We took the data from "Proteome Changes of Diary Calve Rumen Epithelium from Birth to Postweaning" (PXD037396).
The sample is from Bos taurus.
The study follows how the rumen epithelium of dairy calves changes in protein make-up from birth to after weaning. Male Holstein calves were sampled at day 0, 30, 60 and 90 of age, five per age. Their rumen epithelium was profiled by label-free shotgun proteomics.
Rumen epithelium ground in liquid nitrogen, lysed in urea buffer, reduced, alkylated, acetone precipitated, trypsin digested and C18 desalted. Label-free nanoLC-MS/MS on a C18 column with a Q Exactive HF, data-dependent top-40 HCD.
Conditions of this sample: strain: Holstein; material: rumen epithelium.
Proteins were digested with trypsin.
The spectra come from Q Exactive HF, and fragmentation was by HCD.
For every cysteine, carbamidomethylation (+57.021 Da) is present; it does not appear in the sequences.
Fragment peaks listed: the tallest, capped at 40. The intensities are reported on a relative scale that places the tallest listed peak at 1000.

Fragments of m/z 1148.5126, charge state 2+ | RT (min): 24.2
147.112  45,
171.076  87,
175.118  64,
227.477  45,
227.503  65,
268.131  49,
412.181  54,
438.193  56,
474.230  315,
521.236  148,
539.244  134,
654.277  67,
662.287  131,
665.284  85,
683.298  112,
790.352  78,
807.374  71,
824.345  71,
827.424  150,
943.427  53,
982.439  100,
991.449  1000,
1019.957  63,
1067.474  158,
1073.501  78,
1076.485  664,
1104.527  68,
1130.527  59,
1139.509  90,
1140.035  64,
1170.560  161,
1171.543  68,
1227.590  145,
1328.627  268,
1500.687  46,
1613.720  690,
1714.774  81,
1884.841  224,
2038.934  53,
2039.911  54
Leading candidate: GSP(ox)GPP(ox)GTP(ox)GDTGPP(ox)GLQGMP(ox)GER (75%)
Measured neutral mass: 2295.011 Da
Annotated peaks: int. P(ox)G = 171.076 | y1 = 175.118 | int. P(ox)GP = 268.131 | b5 = 412.181 | y4 = 474.230 | int. P(ox)GPP(ox)GT = 539.244 | y6 = 662.287 | b8-H2O = 665.284 | b8 = 683.298 | y7 = 790.352 | y16++ = 807.374 | y9-NH3 = 943.427 | y20-H2O++ = 982.439 | y20++ = 991.449 | y21++ = 1019.957 | y22-H2O++ = 1067.474 | y10 = 1073.501 | y22++ = 1076.485 | prec-H2O++ = 1139.509 | y11 = 1170.560 | y12 = 1227.590 | y13 = 1328.627 | y15 = 1500.687 | y16 = 1613.720 | y17 = 1714.774 | y19 = 1884.841 | y21 = 2038.934